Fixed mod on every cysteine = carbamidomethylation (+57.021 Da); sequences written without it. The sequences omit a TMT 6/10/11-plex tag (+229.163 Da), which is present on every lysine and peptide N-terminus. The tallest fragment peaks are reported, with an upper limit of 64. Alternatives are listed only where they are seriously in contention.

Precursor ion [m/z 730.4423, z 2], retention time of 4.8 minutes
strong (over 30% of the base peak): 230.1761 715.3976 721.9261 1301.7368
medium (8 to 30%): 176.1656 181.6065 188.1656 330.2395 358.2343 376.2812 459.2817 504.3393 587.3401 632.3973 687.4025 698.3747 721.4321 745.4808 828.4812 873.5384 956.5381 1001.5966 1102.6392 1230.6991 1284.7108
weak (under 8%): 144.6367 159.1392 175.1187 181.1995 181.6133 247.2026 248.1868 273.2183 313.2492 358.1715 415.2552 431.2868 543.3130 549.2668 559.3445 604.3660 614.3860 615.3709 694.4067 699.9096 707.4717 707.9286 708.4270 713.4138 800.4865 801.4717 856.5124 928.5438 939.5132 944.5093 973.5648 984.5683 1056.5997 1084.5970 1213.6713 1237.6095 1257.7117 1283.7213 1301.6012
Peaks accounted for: 376.2812: y1+ +K | 504.3393: y2+ +Q | 632.3973: y3+ +Q | 745.4808: y4+ +I | 873.5384: y5+ +Q | 1001.5966: y6+ +Q | 1102.6392: y7+ +T | 358.2343: b1+ +Q | 459.2817: b2+ +T | 587.3401: b3+ +Q | 715.3976: b4+ +Q | 828.4812: b5+ +I | 956.5381: b6+ +Q | 1084.5970: b7+ +Q | 614.3860: y3-H2O+ | 615.3709: y3-NH3+ | 856.5124: y5-NH3+ | 984.5683: y6-NH3+ | 543.3130: y7-NH3++ | 698.3747: b4-NH3+ | 939.5132: b6-NH3+ | 330.2395: a1+ | 431.2868: a2+ | 559.3445: a3+ | 687.4025: a4+ | 800.4865: a5+ | 928.5438: a6+ | 1056.5997: a7+ | 721.4321: p-H2O++ | 721.9261: p-NH3++ | 358.1715: int(TQQ)
Putative peptide: QTQQIQQK
Confidence in the match: 0.99
Precursor mass error: +9.6 ppm
Explained intensity: 55%
Backbone bonds with an ion: 7 of 7
Protein: Uncharacterized protein YhhA (yhhA, P0ADX7)
Residues: 44-51
Observed mass: 1458.870 Da
Residues whose order the peaks leave open: none

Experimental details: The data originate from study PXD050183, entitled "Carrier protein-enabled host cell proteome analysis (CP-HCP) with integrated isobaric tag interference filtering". The sample is from Escherichia coli. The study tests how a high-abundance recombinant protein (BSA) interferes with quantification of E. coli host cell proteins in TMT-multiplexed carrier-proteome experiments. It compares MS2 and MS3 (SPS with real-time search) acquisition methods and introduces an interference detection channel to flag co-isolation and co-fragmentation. Proteins were subjected to digestion with trypsin. Recorded with HCD fragmentation (instrument: Orbitrap Fusion).